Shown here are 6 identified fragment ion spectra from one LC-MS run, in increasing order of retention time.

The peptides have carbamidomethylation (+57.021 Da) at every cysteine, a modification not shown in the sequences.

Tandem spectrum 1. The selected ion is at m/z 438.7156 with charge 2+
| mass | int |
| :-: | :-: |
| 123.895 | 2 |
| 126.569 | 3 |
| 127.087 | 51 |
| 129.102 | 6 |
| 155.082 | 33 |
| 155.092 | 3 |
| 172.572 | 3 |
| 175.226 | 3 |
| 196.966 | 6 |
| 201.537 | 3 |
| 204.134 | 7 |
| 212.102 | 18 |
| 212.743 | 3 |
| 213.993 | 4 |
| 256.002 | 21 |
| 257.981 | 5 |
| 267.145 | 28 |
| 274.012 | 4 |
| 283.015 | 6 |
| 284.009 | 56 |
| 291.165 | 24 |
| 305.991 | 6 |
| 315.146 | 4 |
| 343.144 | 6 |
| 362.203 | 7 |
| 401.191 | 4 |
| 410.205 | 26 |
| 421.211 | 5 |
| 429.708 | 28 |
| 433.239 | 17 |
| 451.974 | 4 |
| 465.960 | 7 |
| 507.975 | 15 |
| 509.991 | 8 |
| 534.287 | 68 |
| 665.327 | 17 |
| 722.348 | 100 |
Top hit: GPGMTAASGK
Posterior probability: 99%
Monoisotopic mass: 875.4171 Da
Precursor error: -0.5 ppm
Matched intensity: 68%
Ions assigned: 127.087 a2, 129.102 y1-H2O, 155.082 b2, 204.134 y2, 212.102 b3, 291.165 y3, 315.146 a4, 343.144 b4, 362.203 y4, 410.205 y9 2+, 429.708 parent-H2O 2+, 433.239 y5, 534.287 y6, 665.327 y7, 722.348 y8

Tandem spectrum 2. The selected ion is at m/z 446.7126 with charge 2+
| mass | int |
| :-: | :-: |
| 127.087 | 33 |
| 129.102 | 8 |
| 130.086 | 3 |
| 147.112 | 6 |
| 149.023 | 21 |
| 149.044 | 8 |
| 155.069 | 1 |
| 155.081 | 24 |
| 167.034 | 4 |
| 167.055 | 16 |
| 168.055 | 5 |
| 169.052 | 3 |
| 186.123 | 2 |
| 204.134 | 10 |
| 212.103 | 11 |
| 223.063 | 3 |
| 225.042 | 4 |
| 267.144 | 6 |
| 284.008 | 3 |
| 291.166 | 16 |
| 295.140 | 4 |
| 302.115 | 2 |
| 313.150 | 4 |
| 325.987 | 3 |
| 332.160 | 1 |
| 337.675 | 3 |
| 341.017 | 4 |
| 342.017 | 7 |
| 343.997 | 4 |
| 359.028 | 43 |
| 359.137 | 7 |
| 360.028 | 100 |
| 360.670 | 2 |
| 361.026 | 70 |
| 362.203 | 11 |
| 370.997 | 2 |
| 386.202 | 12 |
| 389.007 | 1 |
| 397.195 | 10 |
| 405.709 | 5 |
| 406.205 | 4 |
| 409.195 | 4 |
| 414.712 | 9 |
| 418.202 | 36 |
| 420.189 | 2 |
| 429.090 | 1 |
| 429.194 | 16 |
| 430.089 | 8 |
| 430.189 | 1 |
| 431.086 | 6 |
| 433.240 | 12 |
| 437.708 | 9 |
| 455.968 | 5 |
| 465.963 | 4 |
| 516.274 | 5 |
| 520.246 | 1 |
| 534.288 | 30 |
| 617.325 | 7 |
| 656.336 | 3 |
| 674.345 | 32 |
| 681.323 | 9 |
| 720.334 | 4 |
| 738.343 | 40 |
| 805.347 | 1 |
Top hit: GPGM[Oxidation]TAASGK
Posterior probability: 99%
Monoisotopic mass: 891.4120 Da
Precursor error: -1.5 ppm
Matched intensity: 48%
Ions assigned: 127.087 a2, 129.102 y1-H2O, 130.086 y1-NH3, 147.112 y1, 155.081 b2, 186.123 y2-H2O, 204.134 y2, 212.103 b3, 291.166 y3, 295.140 b4-CH4SO, 302.115 internal PGM[Oxidation], 332.160 y7-H2O 2+, 359.137 b4, 360.670 y8-H2O 2+, 362.203 y4, 386.202 y9-CH4SO 2+, 409.195 y9-H2O 2+, 414.712 parent-CH4SO 2+, 418.202 y9 2+, 433.240 y5, 437.708 parent-H2O 2+, 516.274 y6-H2O, 534.288 y6, 617.325 y7-CH4SO, 674.345 y8-CH4SO, 681.323 y7, 720.334 y8-H2O, 738.343 y8

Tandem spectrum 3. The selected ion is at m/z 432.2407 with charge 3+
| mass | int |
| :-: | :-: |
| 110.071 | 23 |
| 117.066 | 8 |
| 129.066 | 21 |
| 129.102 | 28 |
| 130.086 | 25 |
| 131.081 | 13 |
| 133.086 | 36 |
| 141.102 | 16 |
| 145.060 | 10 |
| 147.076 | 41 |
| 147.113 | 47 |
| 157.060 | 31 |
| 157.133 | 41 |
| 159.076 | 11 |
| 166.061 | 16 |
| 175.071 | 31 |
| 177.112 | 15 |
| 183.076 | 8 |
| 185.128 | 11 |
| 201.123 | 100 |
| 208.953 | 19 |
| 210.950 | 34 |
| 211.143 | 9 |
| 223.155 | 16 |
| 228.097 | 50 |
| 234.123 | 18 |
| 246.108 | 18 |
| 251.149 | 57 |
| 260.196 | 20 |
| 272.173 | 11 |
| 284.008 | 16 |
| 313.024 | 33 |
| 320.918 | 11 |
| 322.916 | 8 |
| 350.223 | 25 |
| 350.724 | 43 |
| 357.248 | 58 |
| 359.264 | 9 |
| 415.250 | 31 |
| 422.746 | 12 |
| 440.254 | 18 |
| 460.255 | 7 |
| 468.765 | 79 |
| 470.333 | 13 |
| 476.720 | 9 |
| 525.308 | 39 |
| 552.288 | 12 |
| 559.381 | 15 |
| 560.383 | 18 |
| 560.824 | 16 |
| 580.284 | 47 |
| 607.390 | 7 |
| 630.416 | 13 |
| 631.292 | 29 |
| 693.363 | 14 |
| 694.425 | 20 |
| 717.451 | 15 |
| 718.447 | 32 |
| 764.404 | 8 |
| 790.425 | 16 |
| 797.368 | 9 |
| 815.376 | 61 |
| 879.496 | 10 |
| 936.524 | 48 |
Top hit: SSALGGQSHLPIK
Posterior probability: 99%
Monoisotopic mass: 1293.7041 Da
Precursor error: -3.0 ppm
Matched intensity: 40%
Ions assigned: 110.071 imm. H, 129.102 y1-H2O, 130.086 y1-NH3, 147.076 a2, 147.113 y1, 157.060 b2-H2O, 175.071 b2, 228.097 b3-H2O, 246.108 b3, 260.196 y2, 357.248 y3, 440.254 y8 2+, 460.255 y9-NH3 2+, 468.765 y9 2+, 470.333 y4, 525.308 y10 2+, 560.824 y11 2+, 607.390 y5, 694.425 y6, 879.496 y8, 936.524 y9

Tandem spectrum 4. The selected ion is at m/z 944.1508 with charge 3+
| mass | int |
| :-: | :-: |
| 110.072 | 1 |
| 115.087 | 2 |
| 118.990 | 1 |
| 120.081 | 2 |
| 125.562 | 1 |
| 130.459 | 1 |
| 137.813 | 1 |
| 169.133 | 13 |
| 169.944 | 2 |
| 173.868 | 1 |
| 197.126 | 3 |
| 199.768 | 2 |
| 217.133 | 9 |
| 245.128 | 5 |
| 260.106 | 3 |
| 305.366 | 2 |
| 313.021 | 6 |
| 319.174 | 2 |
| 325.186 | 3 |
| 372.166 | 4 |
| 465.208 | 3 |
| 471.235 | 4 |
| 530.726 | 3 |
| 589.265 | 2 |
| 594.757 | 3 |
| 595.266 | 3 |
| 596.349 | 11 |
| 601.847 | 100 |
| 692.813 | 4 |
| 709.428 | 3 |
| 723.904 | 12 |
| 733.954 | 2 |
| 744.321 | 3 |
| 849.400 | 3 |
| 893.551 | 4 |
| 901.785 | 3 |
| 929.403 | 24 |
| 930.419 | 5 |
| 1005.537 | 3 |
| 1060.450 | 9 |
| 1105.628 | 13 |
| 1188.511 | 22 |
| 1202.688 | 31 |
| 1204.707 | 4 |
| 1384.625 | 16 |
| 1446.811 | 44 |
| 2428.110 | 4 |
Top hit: SFHVSADGQMQPVPFPPDALIGPGIPR
Posterior probability: 90%
Monoisotopic mass: 2829.4272 Da
Precursor error: +1.2 ppm
Matched intensity: 88%
Ions assigned: 110.072 imm. H, 120.081 imm. F, 169.133 internal PV-CO, 197.126 internal PV, 217.133 internal PF-CO, 245.128 internal PF, 260.106 internal QM, 325.186 internal QPV, 372.166 b3, 465.208 b9 2+, 471.235 b4, 530.726 b10 2+, 594.757 b11 2+, 596.349 y6, 601.847 y12 2+, 692.813 b13 2+, 709.428 y7, 723.904 y14 2+, 744.321 b7, 893.551 y9, 929.403 b9, 1060.450 b10, 1105.628 y11, 1188.511 b11, 1202.688 y12, 1384.625 b13, 1446.811 y14

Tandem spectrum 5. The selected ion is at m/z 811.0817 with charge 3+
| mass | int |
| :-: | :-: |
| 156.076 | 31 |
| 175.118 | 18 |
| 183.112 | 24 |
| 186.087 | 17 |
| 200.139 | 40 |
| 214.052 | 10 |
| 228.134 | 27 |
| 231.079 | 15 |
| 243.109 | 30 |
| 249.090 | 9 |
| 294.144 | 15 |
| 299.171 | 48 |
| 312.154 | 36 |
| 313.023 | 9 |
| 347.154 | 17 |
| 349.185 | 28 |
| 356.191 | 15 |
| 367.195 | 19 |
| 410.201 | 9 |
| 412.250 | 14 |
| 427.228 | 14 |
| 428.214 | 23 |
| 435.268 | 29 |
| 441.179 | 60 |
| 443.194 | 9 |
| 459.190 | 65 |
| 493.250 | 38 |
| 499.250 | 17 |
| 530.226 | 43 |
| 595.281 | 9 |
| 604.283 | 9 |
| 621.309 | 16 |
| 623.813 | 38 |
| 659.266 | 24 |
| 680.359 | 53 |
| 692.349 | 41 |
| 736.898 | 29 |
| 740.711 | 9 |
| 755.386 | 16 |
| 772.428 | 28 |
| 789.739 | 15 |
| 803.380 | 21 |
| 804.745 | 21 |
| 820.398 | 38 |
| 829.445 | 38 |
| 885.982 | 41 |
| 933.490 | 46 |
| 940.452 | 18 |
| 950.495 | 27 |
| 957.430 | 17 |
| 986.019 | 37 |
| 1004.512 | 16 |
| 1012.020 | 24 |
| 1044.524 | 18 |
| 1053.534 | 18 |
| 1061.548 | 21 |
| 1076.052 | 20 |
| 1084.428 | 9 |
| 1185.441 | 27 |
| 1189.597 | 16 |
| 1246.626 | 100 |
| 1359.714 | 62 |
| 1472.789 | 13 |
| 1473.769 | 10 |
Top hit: QVTMAELNAIIGQQLQAQHLSH selected as M+1
Posterior probability: 85%
Monoisotopic mass: 2429.2485 Da
Matched intensity: 65%
Ions assigned: 156.076 y1, 186.087 internal NA, 200.139 a2, 228.134 b2, 243.109 y2, 299.171 internal LNA, 312.154 b3-NH3, 356.191 y3, 427.228 internal IGQQ, 428.214 internal AELN, 443.194 b4-NH3, 493.250 y4, 604.283 y5-NH3, 621.309 y5, 623.813 y11 2+, 680.359 y12 2+, 692.349 y6, 736.898 y13 2+, 755.386 b7-H2O, 772.428 y14 2+, 803.380 y7-NH3, 804.745 parent-H2O 3+, 820.398 y7, 829.445 y15 2+, 885.982 y16 2+, 933.490 y8, 940.452 b9-H2O, 950.495 y17 2+, 986.019 y18 2+, 1044.524 y9-NH3, 1053.534 b10-H2O, 1061.548 y9, 1189.597 y10, 1246.626 y11, 1359.714 y12, 1472.789 y13

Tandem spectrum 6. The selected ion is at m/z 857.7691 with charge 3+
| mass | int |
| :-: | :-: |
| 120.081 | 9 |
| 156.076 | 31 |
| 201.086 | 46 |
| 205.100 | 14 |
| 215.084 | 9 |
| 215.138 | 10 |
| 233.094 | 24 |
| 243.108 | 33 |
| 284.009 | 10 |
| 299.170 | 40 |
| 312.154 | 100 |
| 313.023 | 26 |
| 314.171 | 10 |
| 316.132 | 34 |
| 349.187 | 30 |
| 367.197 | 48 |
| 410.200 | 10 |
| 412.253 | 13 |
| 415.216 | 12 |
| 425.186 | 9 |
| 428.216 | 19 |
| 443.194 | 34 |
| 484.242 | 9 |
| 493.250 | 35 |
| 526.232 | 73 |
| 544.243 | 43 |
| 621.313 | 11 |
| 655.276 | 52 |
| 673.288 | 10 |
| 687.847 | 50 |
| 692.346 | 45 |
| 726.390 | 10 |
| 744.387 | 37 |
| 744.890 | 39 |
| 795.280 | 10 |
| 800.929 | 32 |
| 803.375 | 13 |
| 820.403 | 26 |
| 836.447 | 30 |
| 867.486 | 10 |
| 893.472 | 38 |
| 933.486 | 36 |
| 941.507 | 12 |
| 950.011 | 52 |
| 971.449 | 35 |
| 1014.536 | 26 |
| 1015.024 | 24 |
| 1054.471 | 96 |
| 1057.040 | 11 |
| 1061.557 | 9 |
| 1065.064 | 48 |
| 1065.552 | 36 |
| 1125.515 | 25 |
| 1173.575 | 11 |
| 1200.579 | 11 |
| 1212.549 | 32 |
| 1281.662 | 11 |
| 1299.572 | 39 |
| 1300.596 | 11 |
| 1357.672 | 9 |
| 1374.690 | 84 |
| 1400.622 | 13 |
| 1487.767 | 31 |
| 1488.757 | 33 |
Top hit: [Gln->pyro-Glu]-QVTMTELNAIIGQQQLQAQHLSH
Posterior probability: 99%
Monoisotopic mass: 2570.2911 Da
Precursor error: -2.2 ppm
Matched intensity: 65%
Ions assigned: 156.076 y1, 205.100 internal TM-CO, 215.084 internal TM-H2O, 233.094 internal TM, 243.108 y2, 299.170 internal LNA, 312.154 b3, 412.253 internal LNAI, 425.186 b4-H2O, 428.216 internal ELNA, 443.194 b4, 493.250 y4, 526.232 b5-H2O, 544.243 b5, 621.313 y5, 655.276 b6-H2O, 673.288 b6, 687.847 y12 2+, 692.346 y6, 744.387 y13 2+, 744.890 y13 2+ iso1, 800.929 y14 2+, 803.375 y7-NH3, 820.403 y7, 836.447 y15 2+, 893.472 y16 2+, 933.486 y8, 941.507 y17-NH3 2+, 950.011 y17 2+, 971.449 b9, 1014.536 y18 2+, 1061.557 y9, 1065.064 y19 2+, 1357.672 y12-NH3, 1374.690 y12, 1487.767 y13

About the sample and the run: The sample was sourced from Homo sapiens. Ion dissociation was performed by HCD.